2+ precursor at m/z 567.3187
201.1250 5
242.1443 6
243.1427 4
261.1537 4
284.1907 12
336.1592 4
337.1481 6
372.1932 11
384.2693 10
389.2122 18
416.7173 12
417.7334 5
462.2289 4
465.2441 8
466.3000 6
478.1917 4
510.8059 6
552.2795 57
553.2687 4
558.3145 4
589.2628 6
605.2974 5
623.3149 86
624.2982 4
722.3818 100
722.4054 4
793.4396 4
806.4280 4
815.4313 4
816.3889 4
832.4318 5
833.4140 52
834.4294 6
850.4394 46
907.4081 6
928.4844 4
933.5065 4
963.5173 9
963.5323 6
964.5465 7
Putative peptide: GLLQVAYQNK
ID confidence: confident
Modified residues: none; Calculated monoisotopic mass: 1132.6241 Da; Error: -1.1 ppm; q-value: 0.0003; Protein's organism: Candidatus Lokiarchaeum; Neutral mass: 1132.623 Da; Order not fixed by the main ion series: G1-L2, N9-K10
Fragment matches:
mz,ion
243.1427,y2-H2O
261.1537,y2
372.1932,y3-NH3
389.2122,y3
552.2795,y4
558.3145,p-H2O++
623.3149,y5
722.3818,y6
833.4140,y7-NH3
850.4394,y7
963.5323,y8

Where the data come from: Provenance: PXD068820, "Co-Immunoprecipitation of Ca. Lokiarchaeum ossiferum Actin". Sample organism: Candidatus Lokiarchaeum ossiferum. Conditions of this sample: material: formaldehyde-crosslinked cell lysate; treatment: anti-Lokiactin antibody pull-down; extract: immunoprecipitation, on-bead digest. Protease for the digest: trypsin. The mass spectrometer used for acquisition was timsTOF HT.